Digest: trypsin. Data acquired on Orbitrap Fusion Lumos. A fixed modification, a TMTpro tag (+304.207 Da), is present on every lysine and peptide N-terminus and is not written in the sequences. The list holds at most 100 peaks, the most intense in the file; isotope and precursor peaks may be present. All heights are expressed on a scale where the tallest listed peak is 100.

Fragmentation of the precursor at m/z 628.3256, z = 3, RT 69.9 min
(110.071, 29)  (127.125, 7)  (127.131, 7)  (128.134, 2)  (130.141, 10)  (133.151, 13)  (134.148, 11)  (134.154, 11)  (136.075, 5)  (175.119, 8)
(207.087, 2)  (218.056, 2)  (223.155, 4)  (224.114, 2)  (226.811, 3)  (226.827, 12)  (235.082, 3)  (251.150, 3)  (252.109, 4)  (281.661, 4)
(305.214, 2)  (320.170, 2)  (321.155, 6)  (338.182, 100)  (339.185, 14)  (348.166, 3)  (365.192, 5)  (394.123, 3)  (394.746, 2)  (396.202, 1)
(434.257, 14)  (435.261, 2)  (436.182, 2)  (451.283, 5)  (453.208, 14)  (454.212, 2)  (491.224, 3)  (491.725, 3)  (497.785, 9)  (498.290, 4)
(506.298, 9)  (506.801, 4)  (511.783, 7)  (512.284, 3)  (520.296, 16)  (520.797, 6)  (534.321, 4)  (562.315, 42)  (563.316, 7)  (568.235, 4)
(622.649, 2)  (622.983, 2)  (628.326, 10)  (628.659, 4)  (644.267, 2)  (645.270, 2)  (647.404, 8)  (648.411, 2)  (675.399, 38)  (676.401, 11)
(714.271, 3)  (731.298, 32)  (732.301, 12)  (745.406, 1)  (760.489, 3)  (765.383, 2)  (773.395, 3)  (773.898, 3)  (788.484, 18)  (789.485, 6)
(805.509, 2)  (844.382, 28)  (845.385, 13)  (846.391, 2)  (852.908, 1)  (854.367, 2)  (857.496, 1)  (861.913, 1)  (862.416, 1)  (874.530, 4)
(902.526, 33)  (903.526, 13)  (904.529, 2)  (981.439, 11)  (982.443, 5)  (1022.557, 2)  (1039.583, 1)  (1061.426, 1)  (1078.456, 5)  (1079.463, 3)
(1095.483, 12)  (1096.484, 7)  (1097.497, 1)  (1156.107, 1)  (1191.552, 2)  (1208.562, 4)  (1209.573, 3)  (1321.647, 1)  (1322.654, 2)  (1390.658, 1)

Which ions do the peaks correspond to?
175.119 (y(1)), 338.182 (y(2)), 453.208 (y(3)), 568.235 (y(4)), 731.298 (y(5)), 844.382 (y(6)), 981.439 (y(7)), 491.224 (y(7)++), 1095.483 (y(8)), 1208.562 (y(9)), 1321.647 (y(10)), 434.257 (b(1)), 562.315 (b(2)), 675.399 (b(3)), 788.484 (b(4)), 902.526 (b(5)), 1039.583 (b(6)), 520.296 (b(6)++), 773.395 (b(10)++), 320.170 (y(2)-H2O), 321.155 (y(2)-NH3), 436.182 (y(3)-NH3), 714.271 (y(5)-NH3), 1078.456 (y(8)-NH3), 1022.557 (b(6)-NH3), 511.783 (b(6)-NH3++), 534.321 (a(2)), 647.404 (a(3)), 760.489 (a(4)), 874.530 (a(5)), 622.649 (prec-NH3+++), 628.326 (prec+++), 223.155 (int. HL-CO), 224.114 (int. NH-CO), 251.150 (int. HL), 252.109 (int. NH), 365.192 (int. LNH), 394.123 (int. YDD), 110.071 (immonium H), 136.075 (immonium Y), 305.214 (whole tag), 127.125 (tag reporter), 127.131 (tag reporter), 128.134 (tag reporter), 130.141 (tag reporter), 133.151 (tag reporter), 134.148 (tag reporter), 134.154 (tag reporter), 339.185 (y(2) 13C), 435.261 (b(1) 13C), 454.212 (y(3) 13C), 491.725 (y(7)++ 13C), 512.284 (b(6)-NH3++ 13C), 520.797 (b(6)++ 13C), 563.316 (b(2) 13C), 622.983 (prec-NH3+++ 13C), 628.659 (prec+++ 13C), 648.411 (a(3) 13C), 676.401 (b(3) 13C), 732.301 (y(5) 13C), 773.898 (b(10)++ 13C), 789.485 (b(4) 13C), 845.385 (y(6) 13C), 846.391 (y(6) 13C2), 903.526 (b(5) 13C), 904.529 (b(5) 13C2), 982.443 (y(7) 13C), 1079.463 (y(8)-NH3 13C), 1096.484 (y(8) 13C), 1097.497 (y(8) 13C2), 1209.573 (y(9) 13C), 1322.654 (y(10) 13C)

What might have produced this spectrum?
EQLLNHLYDDYR
Match probability: 99%

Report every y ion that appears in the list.
y1, y2, y3, y4, y5, y6, y7, y8, y9 and y10.

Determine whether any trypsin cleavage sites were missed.
None present.

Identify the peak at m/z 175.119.
The peak at m/z 175.119 is the ion y(1), which here means the last residue (R), charge 1+.